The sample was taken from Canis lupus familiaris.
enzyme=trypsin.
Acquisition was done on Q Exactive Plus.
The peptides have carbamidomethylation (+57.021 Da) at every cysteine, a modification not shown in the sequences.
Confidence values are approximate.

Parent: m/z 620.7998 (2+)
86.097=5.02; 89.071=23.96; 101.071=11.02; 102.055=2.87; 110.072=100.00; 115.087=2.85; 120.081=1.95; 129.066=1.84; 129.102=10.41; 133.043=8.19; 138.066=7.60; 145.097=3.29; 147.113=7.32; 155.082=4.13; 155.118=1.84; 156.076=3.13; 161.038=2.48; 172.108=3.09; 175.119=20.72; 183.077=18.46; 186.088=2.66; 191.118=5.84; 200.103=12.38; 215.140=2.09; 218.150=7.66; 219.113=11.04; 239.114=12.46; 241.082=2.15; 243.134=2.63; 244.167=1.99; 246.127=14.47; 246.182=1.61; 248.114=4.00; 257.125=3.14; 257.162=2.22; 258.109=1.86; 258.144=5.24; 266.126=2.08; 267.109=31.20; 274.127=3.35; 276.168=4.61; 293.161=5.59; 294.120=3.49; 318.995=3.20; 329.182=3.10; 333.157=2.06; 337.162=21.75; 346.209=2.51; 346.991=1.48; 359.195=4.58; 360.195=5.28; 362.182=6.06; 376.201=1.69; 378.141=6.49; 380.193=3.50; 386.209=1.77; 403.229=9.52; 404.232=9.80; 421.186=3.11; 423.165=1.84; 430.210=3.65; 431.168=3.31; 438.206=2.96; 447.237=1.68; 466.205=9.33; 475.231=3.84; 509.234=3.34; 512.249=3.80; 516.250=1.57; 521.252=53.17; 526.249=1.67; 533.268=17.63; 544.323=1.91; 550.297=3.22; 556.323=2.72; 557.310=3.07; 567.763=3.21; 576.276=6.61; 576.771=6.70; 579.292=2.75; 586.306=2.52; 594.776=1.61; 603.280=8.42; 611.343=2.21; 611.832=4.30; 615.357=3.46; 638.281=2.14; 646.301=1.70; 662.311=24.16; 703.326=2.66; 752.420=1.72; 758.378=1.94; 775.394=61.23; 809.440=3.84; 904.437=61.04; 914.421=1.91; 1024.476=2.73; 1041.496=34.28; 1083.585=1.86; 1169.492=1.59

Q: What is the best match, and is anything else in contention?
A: AQHELEEQTR (confident)

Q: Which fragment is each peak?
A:
175.119: y1
276.168: y2
533.268: y4
662.311: y5
775.394: y6
904.437: y7
1041.496: y8
521.252: y8^2
200.103: b2
337.162: b3
466.205: b4
579.292: b5
1024.476: y8-NH3
512.249: y8-H2O^2
576.276: y9-H2O^2
576.771: y9-NH3^2
183.077: b2-NH3
172.108: a2
215.140: EL-CO internal
239.114: HE-CO internal
243.134: EL internal
258.109: EQ internal
266.126: QH internal
267.109: HE internal
362.182: HEL-H2O internal
380.193: HEL internal
509.234: HELE internal
86.097: imm. L/I
101.071: imm. Q
102.055: imm. E
110.072: imm. H

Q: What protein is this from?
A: Moesin (MSN, A0A8C0NFX2), residues 377 to 386.

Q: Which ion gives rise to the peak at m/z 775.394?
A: You are looking at y6 at m/z 775.394, which corresponds to the last 6 residues (LEEQTR), charge 1+.

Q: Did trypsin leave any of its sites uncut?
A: No site was missed.